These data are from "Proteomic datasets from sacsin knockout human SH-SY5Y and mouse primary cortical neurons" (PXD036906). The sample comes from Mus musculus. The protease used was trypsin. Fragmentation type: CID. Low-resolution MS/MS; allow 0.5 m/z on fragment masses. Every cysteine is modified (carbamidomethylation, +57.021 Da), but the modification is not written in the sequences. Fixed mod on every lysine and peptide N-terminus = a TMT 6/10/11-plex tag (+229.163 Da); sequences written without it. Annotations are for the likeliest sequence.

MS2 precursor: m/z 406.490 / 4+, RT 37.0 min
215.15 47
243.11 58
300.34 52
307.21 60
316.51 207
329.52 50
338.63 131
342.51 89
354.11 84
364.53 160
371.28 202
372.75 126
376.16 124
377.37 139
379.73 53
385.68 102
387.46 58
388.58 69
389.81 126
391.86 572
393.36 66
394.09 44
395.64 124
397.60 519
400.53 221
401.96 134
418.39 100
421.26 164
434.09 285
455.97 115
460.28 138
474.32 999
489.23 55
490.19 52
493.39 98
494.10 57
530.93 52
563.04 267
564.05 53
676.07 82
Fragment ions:
ion	m/z
y3+ +MQR	434.09
y4+ +E	563.04
y5+ +L	676.07
y5++	338.63
b6++	474.32
b7++ +L	530.93
y5-H2O++	329.52
prec-H2O++++	401.96
y4+ 13C	564.05
Plausible peptides: {"RLTPLHLEMQR": "80%"}